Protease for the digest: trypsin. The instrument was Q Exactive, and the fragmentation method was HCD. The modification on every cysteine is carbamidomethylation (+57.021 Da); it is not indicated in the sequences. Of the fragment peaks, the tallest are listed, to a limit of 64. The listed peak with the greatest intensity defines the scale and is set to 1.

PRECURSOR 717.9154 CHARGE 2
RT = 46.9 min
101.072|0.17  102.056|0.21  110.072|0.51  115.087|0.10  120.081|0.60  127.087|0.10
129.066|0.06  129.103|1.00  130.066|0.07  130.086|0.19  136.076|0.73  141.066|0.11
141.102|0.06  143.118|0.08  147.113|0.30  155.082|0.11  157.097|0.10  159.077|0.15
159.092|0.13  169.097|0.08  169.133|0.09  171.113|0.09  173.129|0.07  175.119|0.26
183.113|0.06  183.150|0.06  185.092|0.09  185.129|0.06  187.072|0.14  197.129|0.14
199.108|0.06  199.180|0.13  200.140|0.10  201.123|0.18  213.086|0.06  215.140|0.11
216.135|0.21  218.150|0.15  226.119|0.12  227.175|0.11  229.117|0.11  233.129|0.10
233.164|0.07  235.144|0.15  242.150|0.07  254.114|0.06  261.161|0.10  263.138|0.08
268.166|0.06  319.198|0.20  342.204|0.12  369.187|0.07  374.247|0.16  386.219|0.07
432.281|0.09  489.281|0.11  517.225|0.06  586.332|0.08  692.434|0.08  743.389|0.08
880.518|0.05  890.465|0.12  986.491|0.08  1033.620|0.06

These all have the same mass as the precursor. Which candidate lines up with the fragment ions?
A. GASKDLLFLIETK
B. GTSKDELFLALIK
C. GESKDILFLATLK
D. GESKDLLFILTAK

D, peptide GESKDLLFILTAK.

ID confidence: 99%
What each peak is: y1+ at 147.113 | y2+ at 218.150 | y3+ at 319.198 | y4+ at 432.281 | y6+ at 692.434 | y9+ at 1033.620 | b2+ at 187.072 | b5+ at 517.225 | b7+ at 743.389 | b8+ at 890.465 | y1-H2O+ at 129.103 | y1-NH3+ at 130.086 | y2-H2O+ at 200.140 | y2-NH3+ at 201.123 | a2+ at 159.077 | internal DLL at 342.204 | internal LLF at 374.247 | imm E at 102.056 | imm F at 120.081